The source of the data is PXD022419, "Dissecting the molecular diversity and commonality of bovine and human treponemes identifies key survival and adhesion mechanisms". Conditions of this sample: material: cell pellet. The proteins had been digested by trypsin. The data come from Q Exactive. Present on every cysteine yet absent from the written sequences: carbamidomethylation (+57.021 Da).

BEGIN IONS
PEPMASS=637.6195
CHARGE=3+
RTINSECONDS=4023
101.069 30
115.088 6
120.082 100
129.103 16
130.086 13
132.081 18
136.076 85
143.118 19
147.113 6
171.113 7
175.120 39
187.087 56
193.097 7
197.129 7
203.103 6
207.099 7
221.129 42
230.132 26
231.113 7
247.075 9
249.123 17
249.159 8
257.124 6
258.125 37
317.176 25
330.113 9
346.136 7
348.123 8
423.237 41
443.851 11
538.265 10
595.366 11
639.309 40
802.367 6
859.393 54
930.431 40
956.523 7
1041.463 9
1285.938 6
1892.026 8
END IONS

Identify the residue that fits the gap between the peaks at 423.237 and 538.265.
gap=115.028; residue=aspartate (D); residue mass=115.027

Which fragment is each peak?
y1 +R (175.120); y3 +TF (423.237); y4 +D (538.265); y5 +T (639.309); y6 +Y (802.367); y7 +G (859.393); y8 +A (930.431); b2 +AW (258.125); y9-NH3 (1041.463); a2 (230.132); internal TF-CO (221.129); internal TF-H2O (231.113); internal MD (247.075); internal TF (249.123); internal QAG (257.124); internal MDT-H2O (330.113); internal MDT (348.123); F immonium (120.082); Y immonium (136.076)

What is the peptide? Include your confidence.
1. AWMDTFTQAGYTDTFR (prob. 0.99)

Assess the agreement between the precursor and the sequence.
That is an error of +3.2 ppm, since the calculated m/z is 637.6174.